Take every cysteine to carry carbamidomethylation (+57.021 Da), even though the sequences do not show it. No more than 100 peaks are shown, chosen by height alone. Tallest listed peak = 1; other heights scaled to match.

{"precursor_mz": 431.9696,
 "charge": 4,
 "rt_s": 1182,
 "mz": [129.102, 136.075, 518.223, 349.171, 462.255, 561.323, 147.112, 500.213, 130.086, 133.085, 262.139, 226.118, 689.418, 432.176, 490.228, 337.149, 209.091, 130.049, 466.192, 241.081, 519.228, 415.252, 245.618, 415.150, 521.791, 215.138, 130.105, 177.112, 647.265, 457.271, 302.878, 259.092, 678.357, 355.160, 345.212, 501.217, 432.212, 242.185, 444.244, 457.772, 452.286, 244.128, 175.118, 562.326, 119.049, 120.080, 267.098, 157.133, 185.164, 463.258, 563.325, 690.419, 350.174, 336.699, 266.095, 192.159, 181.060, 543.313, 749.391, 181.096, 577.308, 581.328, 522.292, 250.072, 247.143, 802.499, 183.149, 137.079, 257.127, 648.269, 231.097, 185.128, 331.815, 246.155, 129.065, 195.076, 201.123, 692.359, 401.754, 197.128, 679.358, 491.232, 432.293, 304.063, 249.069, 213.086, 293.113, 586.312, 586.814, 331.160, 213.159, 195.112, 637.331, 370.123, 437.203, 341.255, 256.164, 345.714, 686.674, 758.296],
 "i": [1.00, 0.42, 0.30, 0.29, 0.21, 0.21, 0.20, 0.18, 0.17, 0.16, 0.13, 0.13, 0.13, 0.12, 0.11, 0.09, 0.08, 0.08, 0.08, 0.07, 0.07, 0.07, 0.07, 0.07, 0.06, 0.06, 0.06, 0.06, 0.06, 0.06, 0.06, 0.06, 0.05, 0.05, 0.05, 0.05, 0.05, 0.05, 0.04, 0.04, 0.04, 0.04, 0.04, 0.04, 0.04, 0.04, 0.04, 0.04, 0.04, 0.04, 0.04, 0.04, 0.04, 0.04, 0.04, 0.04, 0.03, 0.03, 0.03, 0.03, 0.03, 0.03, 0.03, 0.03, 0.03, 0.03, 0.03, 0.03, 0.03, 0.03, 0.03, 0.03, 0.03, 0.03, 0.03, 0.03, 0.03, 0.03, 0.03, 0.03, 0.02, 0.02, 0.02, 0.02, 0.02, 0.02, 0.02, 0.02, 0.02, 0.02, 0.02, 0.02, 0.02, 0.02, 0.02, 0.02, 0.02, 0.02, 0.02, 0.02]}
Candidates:
#1 EDKYEEEIKVLSDK (almost certain)
Monoisotopic mass: 1723.8516 Da
Intensity explained: 63%
Bond coverage: 7 of 13
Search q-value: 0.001
Species: Mus musculus
Residues whose order the peaks leave open: E1-E7
Ion assignments: 129.102 (y1-H2O), 130.086 (y1-NH3), 130.105 (y1-H2O M+1), 136.075 (imm Y), 137.079 (imm Y M+1), 147.112 (y1), 185.164 (internal-VL-CO), 201.123 (internal-LS), 213.159 (internal-VL), 231.097 (internal-EE-CO), 241.081 (internal-EE-H2O), 242.185 (internal-IK), 244.128 (y2-H2O), 259.092 (internal-EE), 262.139 (y2), 293.113 (internal-YE), 331.160 (y3-H2O), 336.699 (y6-NH3++), 341.255 (internal-IKV), 345.212 (y6++), 345.714 (y6++ M+1), 349.171 (y3), 350.174 (y3 M+1), 355.160 (b3-H2O), 401.754 (y7++), 444.244 (y4-H2O), 457.271 (y8-H2O++), 457.772 (y8-H2O++ M+1), 462.255 (y4), 463.258 (y4 M+1), 501.217 (internal-EEEI), 518.223 (b4-H2O), 519.228 (b4-H2O M+1), 521.791 (y9-H2O++), 522.292 (y9-H2O++ M+1), 543.313 (y5-H2O), 561.323 (y5), 562.326 (y5 M+1), 586.312 (y10-H2O++), 586.814 (y10-H2O++ M+1), 647.265 (b5-H2O), 648.269 (b5-H2O M+1), 689.418 (y6), 690.419 (y6 M+1), 802.499 (y7)

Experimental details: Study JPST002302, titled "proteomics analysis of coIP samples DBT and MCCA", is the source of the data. The sample comes from Mus musculus. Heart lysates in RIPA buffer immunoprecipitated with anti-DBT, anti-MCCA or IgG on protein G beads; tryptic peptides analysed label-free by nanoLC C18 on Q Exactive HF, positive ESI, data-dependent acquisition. Sample details: genotype: wild type; treatment: anti-MCCA antibody pull-down. Enzymatic digestion was performed using trypsin. Spectra were acquired by HCD fragmentation.